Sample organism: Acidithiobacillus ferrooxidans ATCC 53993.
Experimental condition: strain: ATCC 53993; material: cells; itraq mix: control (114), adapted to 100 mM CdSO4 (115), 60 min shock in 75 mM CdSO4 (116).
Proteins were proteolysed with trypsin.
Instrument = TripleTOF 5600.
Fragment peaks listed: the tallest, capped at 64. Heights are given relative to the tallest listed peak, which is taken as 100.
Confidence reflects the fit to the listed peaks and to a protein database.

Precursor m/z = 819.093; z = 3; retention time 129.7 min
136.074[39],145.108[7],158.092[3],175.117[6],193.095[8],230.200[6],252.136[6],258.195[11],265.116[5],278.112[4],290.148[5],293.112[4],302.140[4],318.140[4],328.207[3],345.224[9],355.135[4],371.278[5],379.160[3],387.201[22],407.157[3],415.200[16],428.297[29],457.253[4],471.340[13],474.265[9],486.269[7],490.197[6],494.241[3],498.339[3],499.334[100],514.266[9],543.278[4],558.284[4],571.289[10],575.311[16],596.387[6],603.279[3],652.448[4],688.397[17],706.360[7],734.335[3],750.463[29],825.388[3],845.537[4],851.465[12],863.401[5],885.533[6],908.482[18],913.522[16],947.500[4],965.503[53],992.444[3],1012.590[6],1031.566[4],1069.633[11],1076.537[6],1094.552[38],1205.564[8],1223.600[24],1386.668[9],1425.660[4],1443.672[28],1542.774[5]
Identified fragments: 499.334 = b4; 965.503 = y9; 136.074 = immonium Y; 1094.552 = y10; 750.463 = b7; 428.297 = b3; 1443.672 = y13; 1223.600 = y11; 908.482 = y8; 688.397 = y6; 913.522 = b8; 415.200 = internal-PPGY; 575.311 = y5; 471.340 = a4; 851.465 = y7; 258.195 = b1; 571.289 = internal-PPGYVG; 1386.668 = y12; 474.265 = y4; 345.224 = y3; 514.266 = internal-PPGYV; 1205.564 = y11-H2O; 145.108 = cleaved tag; 252.136 = internal-PPG; 596.387 = b5; 1076.537 = y10-H2O; 175.117 = y1; 1012.590 = b9; 885.533 = a8; 230.200 = a1; 265.116 = internal-YE-CO; 371.278 = b2; 293.112 = internal-YE; 947.500 = y9-H2O; 558.284 = y5-NH3; 278.112 = internal-GGY; 1425.660 = y13-H2O; 158.092 = y1-NH3; 407.157 = internal-EGGY
Top hit: [iTRAQ4plex]-LIGAPPGYVGYEEGGYLTEAVR (99%)
Formula: C110[13C]3H171N26[15N]O34 | Share of listed intensity explained: 82% | Organism: Acidithiobacillus ferrooxidans | Residues whose order the peaks leave open: P6-G7, A20-V21